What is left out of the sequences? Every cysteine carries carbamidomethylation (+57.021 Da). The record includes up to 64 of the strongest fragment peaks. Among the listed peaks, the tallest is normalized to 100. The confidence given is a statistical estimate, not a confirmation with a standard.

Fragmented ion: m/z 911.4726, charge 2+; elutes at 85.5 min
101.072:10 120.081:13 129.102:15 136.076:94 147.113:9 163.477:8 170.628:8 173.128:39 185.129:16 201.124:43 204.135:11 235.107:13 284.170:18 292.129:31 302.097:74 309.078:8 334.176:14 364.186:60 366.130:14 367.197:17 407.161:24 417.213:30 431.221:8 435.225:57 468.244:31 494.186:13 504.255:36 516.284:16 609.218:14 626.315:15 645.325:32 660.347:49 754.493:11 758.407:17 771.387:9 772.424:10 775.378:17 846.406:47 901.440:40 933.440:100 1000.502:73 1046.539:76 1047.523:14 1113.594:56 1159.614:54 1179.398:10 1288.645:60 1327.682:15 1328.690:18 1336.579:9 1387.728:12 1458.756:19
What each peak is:
y1	147.113
y2	284.170
y4	504.255
y6	660.347
y7	775.378
y8	846.406
y9	933.440
y10	1046.539
y11	1159.614
y12	1288.645
y13	1387.728
y14	1458.756
b2	201.124
b3	364.186
b4	435.225
y1-H2O	129.102
b4-H2O	417.213
b5-H2O	516.284
b6-H2O	645.325
b7-H2O	758.407
a2	173.128
internal-YA	235.107
internal-VYA	334.176
immonium Y	136.076
Best hit: TVYAVELLSADGVGYHK [confident]
Molecular formula: C83H128N20O26
Error: -0.1 ppm
Share of listed intensity explained: 62%
Precursor neutral mass: 1820.931 Da

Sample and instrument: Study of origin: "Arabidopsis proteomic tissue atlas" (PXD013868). The analysed material came from Arabidopsis thaliana. Sample details: strain: Columbia-0; genotype: wild type. Proteins were subjected to digestion with trypsin. Note that the data were acquired on Q Exactive HF with HCD fragmentation.